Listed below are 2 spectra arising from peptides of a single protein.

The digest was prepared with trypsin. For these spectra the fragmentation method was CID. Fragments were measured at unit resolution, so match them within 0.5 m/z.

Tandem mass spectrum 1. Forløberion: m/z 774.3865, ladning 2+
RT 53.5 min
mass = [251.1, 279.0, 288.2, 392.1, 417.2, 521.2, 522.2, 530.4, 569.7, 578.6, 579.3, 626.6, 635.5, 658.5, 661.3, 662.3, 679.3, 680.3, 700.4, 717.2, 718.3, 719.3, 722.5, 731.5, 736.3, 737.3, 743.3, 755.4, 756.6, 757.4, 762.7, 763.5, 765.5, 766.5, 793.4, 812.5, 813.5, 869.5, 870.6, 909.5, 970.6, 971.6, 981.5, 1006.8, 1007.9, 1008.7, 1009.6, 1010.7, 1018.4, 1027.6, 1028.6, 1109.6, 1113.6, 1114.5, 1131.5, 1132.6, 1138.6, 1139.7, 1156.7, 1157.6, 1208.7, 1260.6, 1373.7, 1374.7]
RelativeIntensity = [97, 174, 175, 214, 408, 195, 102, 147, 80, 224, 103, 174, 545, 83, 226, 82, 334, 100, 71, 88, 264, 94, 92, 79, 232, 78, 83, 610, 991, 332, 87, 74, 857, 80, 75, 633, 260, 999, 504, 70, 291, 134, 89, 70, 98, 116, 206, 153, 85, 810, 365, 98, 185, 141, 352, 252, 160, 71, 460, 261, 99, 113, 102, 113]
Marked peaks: y2 +IR 288.2, y3 +E 417.2, y4 +I 530.4, y5 +Q 658.5, y6 +P 755.4, y7 +G 812.5, y8 +G 869.5, y9 +T 970.6, y10 +G 1027.6, y11 +E 1156.7, y12^2 +I 635.5, b2 +DY 279.0, b3 +I 392.1, b4 +E 521.2, b6 +GT 679.3, b7 +G 736.3, b8 +G 793.4, b10 +PQ 1018.4, b11 +I 1131.5, b12 +E 1260.6, b13 +I 1373.7, y11-18 1138.6, b6-18 661.3, b7-18 718.3, b11-18 1113.6, a2 251.1, p-18^2 765.5, b6-18+i 662.3, b6+i 680.3, b7-18+i 719.3, b7+i 737.3, y7+i 813.5, y8+i 870.6, y9+i 971.6, y10+i 1028.6, b11+i 1132.6, y11-18+i 1139.7, y11+i 1157.6
Proposed sequence: DYIEGTGGPQIEIR, 99%

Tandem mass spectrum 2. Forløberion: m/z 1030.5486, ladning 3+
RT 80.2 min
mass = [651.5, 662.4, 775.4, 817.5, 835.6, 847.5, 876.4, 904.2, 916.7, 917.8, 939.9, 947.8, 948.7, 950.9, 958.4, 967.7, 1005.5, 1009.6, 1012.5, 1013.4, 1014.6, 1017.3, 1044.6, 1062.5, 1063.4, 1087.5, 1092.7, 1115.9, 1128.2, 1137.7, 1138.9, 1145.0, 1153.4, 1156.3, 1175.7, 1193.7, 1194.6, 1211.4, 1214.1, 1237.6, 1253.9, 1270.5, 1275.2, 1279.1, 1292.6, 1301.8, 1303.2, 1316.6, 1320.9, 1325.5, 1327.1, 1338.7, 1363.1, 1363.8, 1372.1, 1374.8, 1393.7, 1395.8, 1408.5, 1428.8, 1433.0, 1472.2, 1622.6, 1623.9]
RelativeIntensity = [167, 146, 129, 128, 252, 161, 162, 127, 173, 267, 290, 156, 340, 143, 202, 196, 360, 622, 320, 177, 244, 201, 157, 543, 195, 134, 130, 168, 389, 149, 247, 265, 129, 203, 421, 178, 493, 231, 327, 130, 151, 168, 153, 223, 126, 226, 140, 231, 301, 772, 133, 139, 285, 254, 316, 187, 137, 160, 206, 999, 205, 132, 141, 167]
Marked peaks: y6 662.4, y7 +I 775.4, y9 +DD 1005.5, y10 +G 1062.5, y11 +I 1175.7, y12 +Y 1338.7, y13 +G 1395.8, y22^2 1128.2, y26^2 1325.5, y27^2 +V 1374.8, b6 651.5, b8 +AI 835.6, b12 1193.7, b14 +SL 1393.7, b16 +TE 1623.9, b19^2 +AGY 958.4, b20^2 +I 1014.6, b25^2 1279.1, b27^2 +SV 1372.1, b28^2 +I 1428.8, b29^2 +S 1472.2, y10-18 1044.6, b8-18 817.5, b11 or y21^2 1092.7, y10+i 1063.4
Proposed sequence: LLDVPLAIADATSLTEAGYIGDDIESVISK, 90%

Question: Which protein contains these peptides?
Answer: ATP-dependent Clp protease ATP-binding subunit ClpX (SAMN02745229_00892, A0A1M5V6J9, Butyrivibrio fibrisolvens).

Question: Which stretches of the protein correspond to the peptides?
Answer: LLDVPLAIADATSLTEAGYIGDDIESVISK (216-245), DYIEGTGGPQIEIR (477-490).

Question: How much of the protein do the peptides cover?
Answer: 44 of 512 residues, which is 9%.